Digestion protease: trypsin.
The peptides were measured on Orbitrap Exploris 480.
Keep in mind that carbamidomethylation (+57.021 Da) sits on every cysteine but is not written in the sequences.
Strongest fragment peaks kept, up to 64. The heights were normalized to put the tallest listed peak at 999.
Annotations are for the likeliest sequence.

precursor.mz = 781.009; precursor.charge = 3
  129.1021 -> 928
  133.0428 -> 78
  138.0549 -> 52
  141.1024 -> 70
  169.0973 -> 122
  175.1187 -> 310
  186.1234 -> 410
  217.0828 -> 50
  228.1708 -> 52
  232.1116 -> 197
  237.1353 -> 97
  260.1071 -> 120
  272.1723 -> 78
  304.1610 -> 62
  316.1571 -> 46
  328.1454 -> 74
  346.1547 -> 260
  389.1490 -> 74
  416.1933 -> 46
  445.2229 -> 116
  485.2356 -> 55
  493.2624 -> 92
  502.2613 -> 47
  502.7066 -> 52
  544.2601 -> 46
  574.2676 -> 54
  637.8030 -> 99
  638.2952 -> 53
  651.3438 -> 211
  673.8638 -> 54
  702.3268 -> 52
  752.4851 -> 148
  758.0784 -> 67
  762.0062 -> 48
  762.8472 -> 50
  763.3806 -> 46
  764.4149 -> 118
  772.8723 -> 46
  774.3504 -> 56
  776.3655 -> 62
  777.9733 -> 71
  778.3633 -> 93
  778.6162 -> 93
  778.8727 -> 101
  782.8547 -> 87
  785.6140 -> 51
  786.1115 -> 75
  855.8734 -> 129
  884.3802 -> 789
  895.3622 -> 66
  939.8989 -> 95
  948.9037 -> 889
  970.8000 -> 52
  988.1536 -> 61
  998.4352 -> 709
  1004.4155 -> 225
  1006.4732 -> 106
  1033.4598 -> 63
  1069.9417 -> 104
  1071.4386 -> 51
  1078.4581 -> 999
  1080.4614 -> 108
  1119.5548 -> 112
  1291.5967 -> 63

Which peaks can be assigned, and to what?
133.0428 [immonium C(cam)]; 169.0973 [b2-NH3]; 175.1187 [y1]; 186.1234 [b2]; 232.1116 [int(CV-CO)]; 260.1071 [int(CV)]; 304.1610 [y2]; 328.1454 [b3-H2O]; 346.1547 [b3]; 389.1490 [int(CVE)]; 445.2229 [b4]; 485.2356 [y4-NH3]; 493.2624 [y8²⁺]; 502.2613 [y4]; 574.2676 [b5]; 637.8030 [y10²⁺]; 702.3268 [y11²⁺]; 762.0062 [y18³⁺]; 778.3633 [b7]; 855.8734 [y13²⁺]; 884.3802 [y14²⁺]; 939.8989 [y15-H2O²⁺]; 948.9037 [y15²⁺]; 998.4352 [y16²⁺]; 1069.9417 [y17-NH3²⁺]; 1078.4581 [y17²⁺]

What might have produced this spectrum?
1. GKCVEGFCECENRVNPTER, secure